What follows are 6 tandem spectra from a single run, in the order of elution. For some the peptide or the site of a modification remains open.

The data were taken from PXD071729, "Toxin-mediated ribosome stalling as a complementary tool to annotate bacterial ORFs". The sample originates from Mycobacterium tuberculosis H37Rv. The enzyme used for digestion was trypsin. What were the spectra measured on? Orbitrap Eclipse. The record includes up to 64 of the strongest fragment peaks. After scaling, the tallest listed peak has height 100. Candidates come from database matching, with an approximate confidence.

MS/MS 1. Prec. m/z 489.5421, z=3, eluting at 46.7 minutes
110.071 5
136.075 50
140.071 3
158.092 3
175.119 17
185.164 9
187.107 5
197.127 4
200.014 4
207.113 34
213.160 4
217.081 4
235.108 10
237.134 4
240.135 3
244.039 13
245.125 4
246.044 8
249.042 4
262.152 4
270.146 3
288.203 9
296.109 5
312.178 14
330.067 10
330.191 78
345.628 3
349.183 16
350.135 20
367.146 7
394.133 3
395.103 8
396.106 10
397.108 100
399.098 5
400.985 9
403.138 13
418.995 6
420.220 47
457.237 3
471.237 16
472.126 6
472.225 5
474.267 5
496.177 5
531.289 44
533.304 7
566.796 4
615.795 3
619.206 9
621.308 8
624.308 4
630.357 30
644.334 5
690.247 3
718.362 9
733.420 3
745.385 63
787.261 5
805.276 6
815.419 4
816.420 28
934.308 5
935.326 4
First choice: DGHDAVADEIASSR, carrying an aluminium ion in place of three protons (+23.958 Da) at an undetermined site (probable, 90%)
Species: Mycobacterium tuberculosis
Annotation:
  175.119 y1
  262.152 y2
  349.183 y3
  420.220 y4
  533.304 y5
  619.206 b6
  690.247 b7
  345.628 b7++
  805.276 b8
  403.138 b8++
  934.308 b9
  158.092 y1-NH3
  245.125 y2-NH3
  644.334 y6-H2O
  787.261 b8-H2O
  394.133 b8-H2O++
  110.071 imm H

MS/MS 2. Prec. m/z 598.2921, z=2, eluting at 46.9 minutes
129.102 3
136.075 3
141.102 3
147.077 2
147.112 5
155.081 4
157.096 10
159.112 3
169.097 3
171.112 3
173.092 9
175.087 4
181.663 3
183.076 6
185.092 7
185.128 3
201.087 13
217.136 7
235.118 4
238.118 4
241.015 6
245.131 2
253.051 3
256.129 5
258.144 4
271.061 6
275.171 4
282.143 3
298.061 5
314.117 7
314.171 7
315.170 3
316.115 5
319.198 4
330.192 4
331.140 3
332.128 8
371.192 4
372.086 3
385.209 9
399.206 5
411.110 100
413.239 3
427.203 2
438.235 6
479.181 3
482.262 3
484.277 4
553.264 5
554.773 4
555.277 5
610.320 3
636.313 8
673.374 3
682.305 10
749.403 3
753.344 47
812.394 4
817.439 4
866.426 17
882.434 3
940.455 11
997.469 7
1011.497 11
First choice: SPAGAW(+15.99)QYTAK (probable, 90%)
Theoretical neutral mass: 1194.5669 Da
Precursor error: +2.3 ppm
Species: Mycobacterium tuberculosis
Annotation:
  147.112 y1
  319.198 y3
  482.262 y4
  610.320 y5
  812.394 y6
  940.455 y8
  1011.497 y9
  554.773 y10++
  185.092 b2
  256.129 b3
  129.102 y1-H2O
  238.118 b3-H2O
  157.096 a2
  136.075 imm Y
  555.277 y10++ M+1

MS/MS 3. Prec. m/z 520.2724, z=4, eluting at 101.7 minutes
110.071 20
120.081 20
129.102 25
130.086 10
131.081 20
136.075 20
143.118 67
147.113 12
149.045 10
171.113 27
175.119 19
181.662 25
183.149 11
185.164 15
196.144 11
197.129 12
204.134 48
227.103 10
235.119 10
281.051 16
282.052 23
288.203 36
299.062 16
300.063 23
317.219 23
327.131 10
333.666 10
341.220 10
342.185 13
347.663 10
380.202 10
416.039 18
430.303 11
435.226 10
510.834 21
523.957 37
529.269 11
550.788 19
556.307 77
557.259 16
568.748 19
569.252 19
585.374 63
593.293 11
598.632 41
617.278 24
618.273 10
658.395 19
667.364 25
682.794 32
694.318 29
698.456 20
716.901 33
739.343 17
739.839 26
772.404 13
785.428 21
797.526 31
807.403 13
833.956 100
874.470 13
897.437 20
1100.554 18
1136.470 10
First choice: AVIPANHHHPESEPMIIGK isolated at M+1 (confident, 99%)
Theoretical neutral mass: 2076.0575 Da
Species: Mycobacterium tuberculosis
Annotation:
  147.113 y1
  204.134 y2
  317.219 y3
  430.303 y4
  658.395 y6
  874.470 y8
  1100.554 y10
  550.788 y10++
  897.437 y16++
  598.632 y16+++
  171.113 b2
  129.102 y1-H2O
  130.086 y1-NH3
  529.269 b10-NH3++
  593.293 b11-H2O++
  143.118 a2
  342.185 internal-PMI
  557.259 internal-PANHH
  694.318 internal-PANHHH
  110.071 imm H

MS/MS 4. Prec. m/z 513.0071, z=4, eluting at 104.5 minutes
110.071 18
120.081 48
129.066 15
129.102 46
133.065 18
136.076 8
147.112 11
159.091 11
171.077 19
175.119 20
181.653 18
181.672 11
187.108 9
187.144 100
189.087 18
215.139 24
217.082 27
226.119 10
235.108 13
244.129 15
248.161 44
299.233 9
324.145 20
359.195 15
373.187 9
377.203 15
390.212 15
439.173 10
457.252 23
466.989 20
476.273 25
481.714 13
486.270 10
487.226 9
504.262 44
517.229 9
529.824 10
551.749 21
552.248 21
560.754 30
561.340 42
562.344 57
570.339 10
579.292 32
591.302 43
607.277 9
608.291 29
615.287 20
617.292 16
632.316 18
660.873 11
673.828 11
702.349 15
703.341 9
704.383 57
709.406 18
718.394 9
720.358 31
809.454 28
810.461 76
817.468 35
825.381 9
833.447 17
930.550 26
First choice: WHDPW(+3.99)VHASLLAQNNTR (probable, 85%)
Theoretical neutral mass: 2047.9977 Da
Precursor error: +0.8 ppm
Species: Mycobacterium tuberculosis
Annotation:
  175.119 y1
  390.212 y3
  504.262 y4
  632.316 y5
  703.341 y6
  324.145 b2
  439.173 b3
  825.381 b6
  481.714 b7++
  517.229 b8++
  560.754 b9++
  617.292 b10++
  673.828 b11++
  373.187 y3-NH3
  487.226 y4-NH3
  615.287 y5-NH3
  551.749 b9-H2O++
  608.291 b10-H2O++
  110.071 imm H
  159.091 imm W
  552.248 b9-H2O++ M+1

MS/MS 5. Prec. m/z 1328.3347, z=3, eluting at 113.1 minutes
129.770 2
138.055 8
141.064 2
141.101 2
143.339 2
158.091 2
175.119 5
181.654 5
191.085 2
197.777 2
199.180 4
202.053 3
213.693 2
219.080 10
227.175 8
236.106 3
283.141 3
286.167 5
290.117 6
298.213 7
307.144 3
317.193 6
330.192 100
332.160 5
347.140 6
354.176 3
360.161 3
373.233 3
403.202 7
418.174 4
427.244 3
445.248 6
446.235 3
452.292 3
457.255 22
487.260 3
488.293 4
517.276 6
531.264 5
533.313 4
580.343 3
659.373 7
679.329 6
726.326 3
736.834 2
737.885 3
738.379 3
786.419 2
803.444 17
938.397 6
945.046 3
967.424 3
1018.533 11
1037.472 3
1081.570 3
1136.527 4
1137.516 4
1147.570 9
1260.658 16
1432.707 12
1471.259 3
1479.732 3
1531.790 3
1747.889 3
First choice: ILAM(+15.99)AQPDADGNRPDVVITEIGGTVGDIESQPFLEAAR isolated at M+1 (likely, 80%); else ILAM(+15.99)AQPDADGN(+0.98)RPDVVITEIGGTVGDIESQPFLEAAR (unlikely, 10%)
Deamidation and a 13C precursor both add about 1 Da.
Species: Mycobacterium tuberculosis
Annotation under the best match:
  175.119 y1
  317.193 y3
  446.235 y4
  803.444 y7
  1018.533 y9
  1147.570 y10
  1260.658 y11
  1432.707 y13
  227.175 b2
  298.213 b3
  445.248 b4
  158.091 y1-NH3
  786.419 y7-NH3
  580.343 b6-CH4SO
  199.180 a2
  290.117 internal-AM(+15.99)A
  347.140 internal-M(+15.99)AQ
  403.202 internal-LAM(+15.99)A
  418.174 internal-AM(+15.99)AQ

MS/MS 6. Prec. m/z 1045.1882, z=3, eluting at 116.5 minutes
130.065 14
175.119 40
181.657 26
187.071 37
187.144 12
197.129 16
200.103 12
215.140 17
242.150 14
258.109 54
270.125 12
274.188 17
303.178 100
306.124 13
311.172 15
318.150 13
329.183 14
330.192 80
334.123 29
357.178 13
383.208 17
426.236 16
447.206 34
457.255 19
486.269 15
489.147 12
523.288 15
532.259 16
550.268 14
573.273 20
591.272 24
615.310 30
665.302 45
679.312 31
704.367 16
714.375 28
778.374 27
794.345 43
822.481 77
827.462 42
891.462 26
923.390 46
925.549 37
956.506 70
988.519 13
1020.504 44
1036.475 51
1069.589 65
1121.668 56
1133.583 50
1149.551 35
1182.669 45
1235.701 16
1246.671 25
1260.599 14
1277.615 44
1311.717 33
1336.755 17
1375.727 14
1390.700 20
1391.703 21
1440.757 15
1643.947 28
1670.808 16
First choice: TLAM(+15.99)SAIVGGALGEEAGAQIQLLEEGW(+3.99)DQR (possible, 40%)
Annotation:
  175.119 y1
  303.178 y2
  665.302 y5
  794.345 y6
  923.390 y7
  1036.475 y8
  1149.551 y9
  1277.615 y10
  1390.700 y11
  215.140 b2
  704.367 b7
  988.519 b11
  1260.599 y10-NH3
  197.129 b2-H2O
  573.273 b6-H2O
  187.144 a2
  200.103 internal-AGA
  242.150 internal-GAL
  258.109 internal-EAG
  1391.703 y11 M+1